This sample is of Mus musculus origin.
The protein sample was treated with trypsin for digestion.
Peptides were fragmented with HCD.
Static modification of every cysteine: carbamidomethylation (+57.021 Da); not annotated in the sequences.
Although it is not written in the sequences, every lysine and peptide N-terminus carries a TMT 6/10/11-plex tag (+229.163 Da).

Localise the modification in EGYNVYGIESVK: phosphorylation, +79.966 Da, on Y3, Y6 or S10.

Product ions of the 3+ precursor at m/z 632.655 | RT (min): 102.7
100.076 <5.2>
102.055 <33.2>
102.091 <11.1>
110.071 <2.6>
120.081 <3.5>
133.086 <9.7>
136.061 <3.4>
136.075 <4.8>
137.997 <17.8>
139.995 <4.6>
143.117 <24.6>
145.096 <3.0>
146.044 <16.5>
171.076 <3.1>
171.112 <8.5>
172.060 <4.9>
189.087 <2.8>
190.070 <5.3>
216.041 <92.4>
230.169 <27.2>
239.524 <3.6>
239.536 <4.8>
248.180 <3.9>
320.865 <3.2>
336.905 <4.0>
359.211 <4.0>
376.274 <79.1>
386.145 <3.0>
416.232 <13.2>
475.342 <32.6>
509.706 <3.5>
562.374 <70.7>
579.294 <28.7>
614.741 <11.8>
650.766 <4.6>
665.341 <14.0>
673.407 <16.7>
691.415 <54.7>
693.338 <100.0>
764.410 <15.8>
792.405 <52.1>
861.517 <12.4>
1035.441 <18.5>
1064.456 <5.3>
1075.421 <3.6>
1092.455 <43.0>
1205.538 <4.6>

Compatible with b3 at 579.294, b4 at 693.338 and b5 at 792.405: Y6. Not compatible: Y3. Checked against y3 at 562.374, y4 at 691.415 and b7 at 1092.455: Y6 fits, no fit for S10. Position of the modification: Y6. Written out: EGYNVY[Phospho]GIESVK.

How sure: very strong, 99%
Assignments:
- 102.055: imm E
- 136.075: imm Y
- 143.117: internal GI-CO
- 171.112: internal GI
- 216.041: imm Y(ph)
- 230.169: cleaved tag
- 359.211: b1
- 376.274: y1
- 416.232: b2
- 475.342: y2
- 562.374: y3
- 579.294: b3
- 665.341: a4
- 673.407: y4-H2O
- 691.415: y4
- 693.338: b4
- 764.410: a5
- 792.405: b5
- 861.517: y6
- 1035.441: b6
- 1064.456: a7
- 1075.421: b7-NH3
- 1092.455: b7
- 1205.538: b8